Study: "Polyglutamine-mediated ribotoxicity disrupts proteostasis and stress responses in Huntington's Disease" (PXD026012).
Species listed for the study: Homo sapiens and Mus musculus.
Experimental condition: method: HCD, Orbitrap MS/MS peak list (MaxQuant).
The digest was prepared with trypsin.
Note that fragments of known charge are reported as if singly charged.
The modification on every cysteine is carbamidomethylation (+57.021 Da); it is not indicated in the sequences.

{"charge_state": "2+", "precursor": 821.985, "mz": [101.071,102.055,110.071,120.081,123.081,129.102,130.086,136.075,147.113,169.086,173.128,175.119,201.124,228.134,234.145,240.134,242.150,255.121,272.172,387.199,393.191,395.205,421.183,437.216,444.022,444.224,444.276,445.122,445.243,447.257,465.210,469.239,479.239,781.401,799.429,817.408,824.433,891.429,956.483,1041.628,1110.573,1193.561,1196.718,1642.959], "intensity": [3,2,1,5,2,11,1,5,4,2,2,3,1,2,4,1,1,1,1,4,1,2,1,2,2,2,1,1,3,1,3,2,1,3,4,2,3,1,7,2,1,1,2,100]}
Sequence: AFRNIPGITLLNVSK (fairly confident)
Matched intensity: 63%
Bonds covered: 5 of 14
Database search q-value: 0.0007
Precursor neutral mass: 1641.955 Da
Fragment matches: imm. F (120.081), y1-18 (129.102), y1-17 (130.086), y1 (147.113), y2 (234.145), y8^2+ (444.276), y4 (447.257), y10 (1041.628), b11 (1196.718), precursor (1642.959)